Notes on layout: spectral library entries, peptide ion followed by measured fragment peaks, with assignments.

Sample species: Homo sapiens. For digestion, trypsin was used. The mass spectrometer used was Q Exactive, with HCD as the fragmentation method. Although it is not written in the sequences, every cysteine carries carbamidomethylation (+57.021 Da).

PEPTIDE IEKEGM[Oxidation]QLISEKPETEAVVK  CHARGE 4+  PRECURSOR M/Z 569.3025
```text
1216.639:7 "y11"
1000.561:6 "y9"
971.466:3
952.979:4
945.464:6 "b8"
937.494:7
872.470:81 "y8"
856.460:3
854.458:3 "y8-H2O"
838.429:14
832.383:13 "b7"
815.364:3 "b7-NH3"
775.416:3 "y7"
768.381:3
738.424:28
726.364:3
721.907:5 "y13++"
719.297:2
715.363:7
703.343:5
678.023:7 "y18+++"
665.366:23 "y12++"
646.376:7 "y6"
641.370:3
627.299:11 "int PETEAV"
608.823:24 "y11++"
590.259:6
528.230:8 "int PETEA"
527.245:3
500.787:11 "y9++"
459.241:8
444.153:3
436.738:9 "y8++"
427.241:2
416.696:6 "b7++"
416.286:3 "y4"
408.185:3 "b7-NH3++"
402.700:3
369.716:14
369.176:3
361.180:9
345.176:5 "int SEK"
328.149:3 "int PET"
320.667:3
303.884:5
288.118:5
270.108:8
258.144:5 "int EK"
246.181:15 "y2"
243.133:12 "b2"
240.134:27 "int EK-H2O"
227.102:3 "int PE"
217.081:3 "int SE"
215.139:23 "a2"
203.102:3
201.123:5 "int IS"
199.180:7
175.119:3
173.128:5 "y3++"
147.113:23 "y1"
130.086:14 "y1-NH3"
129.102:100 "y1-H2O"
102.055:6 "imm(E)"
101.071:3 "imm(Q)"
```
Conf.: firm

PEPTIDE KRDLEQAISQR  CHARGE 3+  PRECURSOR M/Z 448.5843
```text
841.451:14 "b7"
824.427:6 "b7-NH3"
813.456:10 "a7"
807.399:3
770.415:8 "b6"
762.372:8
753.386:4 "b6-NH3"
713.394:6
702.387:13 "y6"
685.361:16 "y6-NH3"
659.384:6
642.355:20 "b5"
633.329:5
625.327:9 "b5-NH3"
624.345:9 "b5-H2O"
622.296:4
614.360:5 "a5"
574.329:60 "y5"
513.313:4 "b4"
511.262:11
503.292:63 "y4"
503.250:10
496.287:6 "b4-NH3"
445.735:5
442.908:9 "p-NH3+++"
437.229:4
421.229:7 "b7++"
412.713:6 "b7-NH3++"
412.224:4 "b7-H2O++"
407.231:9
400.230:9 "b3"
398.719:9
390.209:100 "y3"
385.710:8 "b6++"
383.203:7 "b3-NH3"
377.197:11 "b6-NH3++"
376.706:4 "b6-H2O++"
373.184:8 "y3-NH3"
368.193:4
363.201:4
357.200:4
354.194:7
342.692:10 "y6-H2O++"
330.195:12
321.681:7 "b5++"
313.169:6 "b5-NH3++"
307.685:8
303.213:4
303.178:8 "y2"
298.679:4
286.151:5 "y2-NH3"
256.134:4
226.119:6
201.123:5 "int IS"
197.128:9
175.119:25 "y1"
157.133:6
147.112:6
130.086:4
129.102:24
120.081:4
110.071:8
102.055:11 "imm(E)"
101.071:10 "imm(Q)"
```
Conf.: firm